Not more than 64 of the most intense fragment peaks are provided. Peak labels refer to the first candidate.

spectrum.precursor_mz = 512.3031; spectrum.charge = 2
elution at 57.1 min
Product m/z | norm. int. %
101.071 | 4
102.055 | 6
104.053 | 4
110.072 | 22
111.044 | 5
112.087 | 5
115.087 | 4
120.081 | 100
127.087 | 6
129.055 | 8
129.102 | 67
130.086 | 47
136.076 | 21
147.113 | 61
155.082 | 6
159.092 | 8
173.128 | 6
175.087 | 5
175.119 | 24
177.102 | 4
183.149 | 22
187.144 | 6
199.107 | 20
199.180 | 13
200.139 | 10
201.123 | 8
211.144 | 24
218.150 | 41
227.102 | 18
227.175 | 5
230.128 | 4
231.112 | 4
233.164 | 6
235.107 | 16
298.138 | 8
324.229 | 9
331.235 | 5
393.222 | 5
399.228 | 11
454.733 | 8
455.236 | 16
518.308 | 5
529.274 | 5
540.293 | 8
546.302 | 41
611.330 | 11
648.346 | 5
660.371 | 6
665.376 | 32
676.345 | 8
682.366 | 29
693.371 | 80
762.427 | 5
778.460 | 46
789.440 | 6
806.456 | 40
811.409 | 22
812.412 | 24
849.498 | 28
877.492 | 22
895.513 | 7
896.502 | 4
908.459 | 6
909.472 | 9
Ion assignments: {"y1 +K": 147.113, "y2 +A": 218.150, "y3 +L": 331.235, "b4": 546.302, "b5 +F": 693.371, "b6 +L": 806.456, "b7 +A": 877.492, "y1-H2O": 129.102, "y1-NH3": 130.086, "y2-H2O": 200.139, "y2-NH3": 201.123, "b4-NH3": 529.274, "b5-NH3": 676.345, "a4": 518.308, "a5": 665.376, "a6": 778.460, "a7": 849.498, "imm E": 102.055, "imm R-NH3": 112.087, "imm F": 120.081}
Proposed sequence: RLEFFLAK - 99%
Elemental formula: C50H78N12O11; Calculated mass: 1022.5913 Da; Precursor error: +0.3 ppm; Explained intensity: 59%; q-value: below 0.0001; From protein: Cyclic GMP-AMP synthase-like protein (CG7194, Q9VSH0); Location: 291-298; Species: Drosophila melanogaster; Order not shown by the fragments: R1-F4

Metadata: Sample organism: Drosophila melanogaster. Protease for the digest: trypsin. Spectra were acquired by HCD fragmentation; the instrument was Q Exactive.